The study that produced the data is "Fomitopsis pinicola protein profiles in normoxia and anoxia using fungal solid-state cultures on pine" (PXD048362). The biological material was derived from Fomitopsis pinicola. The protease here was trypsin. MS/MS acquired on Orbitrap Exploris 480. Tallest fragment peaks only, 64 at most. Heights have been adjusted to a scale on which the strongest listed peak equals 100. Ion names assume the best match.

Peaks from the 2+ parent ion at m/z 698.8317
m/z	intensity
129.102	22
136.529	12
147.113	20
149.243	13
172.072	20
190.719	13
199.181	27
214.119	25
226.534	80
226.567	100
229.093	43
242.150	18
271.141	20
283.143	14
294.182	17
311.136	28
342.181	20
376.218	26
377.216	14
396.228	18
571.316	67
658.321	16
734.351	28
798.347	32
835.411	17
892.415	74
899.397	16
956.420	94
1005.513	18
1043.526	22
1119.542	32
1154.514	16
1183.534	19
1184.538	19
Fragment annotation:
y1-18	129.102
y1	147.113
b2	214.119
internal NGG	229.093
b3	271.141
b4-17	311.136
internal NGGL	342.181
y4	376.218
y8-64	734.351
y8	798.347
y10-64	892.415
y9	899.397
y10	956.420
y13-64	1119.542
y13	1183.534
y13 iso1	1184.538
Best candidate: VNGGLGTSM(ox)GMTGAK - 0.60 / VNGGLGTSMGM(ox)TGAK - 0.40
The doubt is over which residue is modified.